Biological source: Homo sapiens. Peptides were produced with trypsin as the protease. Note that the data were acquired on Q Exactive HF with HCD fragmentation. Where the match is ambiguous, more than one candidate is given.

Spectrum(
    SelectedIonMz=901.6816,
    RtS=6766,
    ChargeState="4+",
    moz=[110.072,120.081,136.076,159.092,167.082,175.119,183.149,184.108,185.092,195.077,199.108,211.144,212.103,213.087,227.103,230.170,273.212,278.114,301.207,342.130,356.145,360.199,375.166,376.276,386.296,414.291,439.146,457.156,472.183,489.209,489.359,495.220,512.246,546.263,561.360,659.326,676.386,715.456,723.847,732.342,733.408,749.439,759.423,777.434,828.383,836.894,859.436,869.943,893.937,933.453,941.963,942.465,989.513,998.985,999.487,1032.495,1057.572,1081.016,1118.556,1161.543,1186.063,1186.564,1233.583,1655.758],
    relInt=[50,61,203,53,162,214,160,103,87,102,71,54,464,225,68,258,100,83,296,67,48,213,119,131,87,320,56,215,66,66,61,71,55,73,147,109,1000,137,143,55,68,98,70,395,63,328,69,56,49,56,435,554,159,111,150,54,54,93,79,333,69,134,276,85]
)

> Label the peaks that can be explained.
- 120.081: Imm-F
- 136.076: Imm-Y
- 159.092: Imm-W
- 175.119: y1
- 183.149: internal-PL-CO
- 184.108: internal-PN-CO
- 185.092: internal-PD-CO
- 199.108: internal-TP
- 211.144: internal-PL
- 212.103: internal-PN
- 213.087: internal-PD
- 227.103: internal-PE
- 230.170: whole tag
- 273.212: a1
- 278.114: internal-NY
- 301.207: b1
- 342.130: internal-PDE
- 356.145: internal-PEE
- 360.199: y3
- 375.166: internal-PNY
- 386.296: a2
- 414.291: b2
- 457.156: internal-PDED
- 489.209: internal-PNYN
- 512.246: internal-PEER
- 546.263: y5
- 561.360: b3
- 659.326: y12 2+
- 676.386: b4
- 723.847: y13 2+
- 732.342: y6
- 749.439: a5
- 759.423: b5-H2O
- 777.434: b5
- 828.383: y15-NH3 2+
- 836.894: y15 2+
- 933.453: y17-NH3 2+
- 941.963: y17 2+
- 942.465: y17 2+ M+1
- 989.513: b7
- 998.985: y18 2+
- 999.487: y18 2+ M+1
- 1118.556: b8
- 1161.543: y11
- 1186.063: y21 2+
- 1186.564: y21 2+ M+1
- 1233.583: b9
- 1655.758: y15-NH3

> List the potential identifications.
[+229.1629]-AIFDTPDEDPNYNPLPEERPGGFAWGEGQR [high]

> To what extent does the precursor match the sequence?
The error is +1.9 ppm, given a calculated m/z of 901.6799.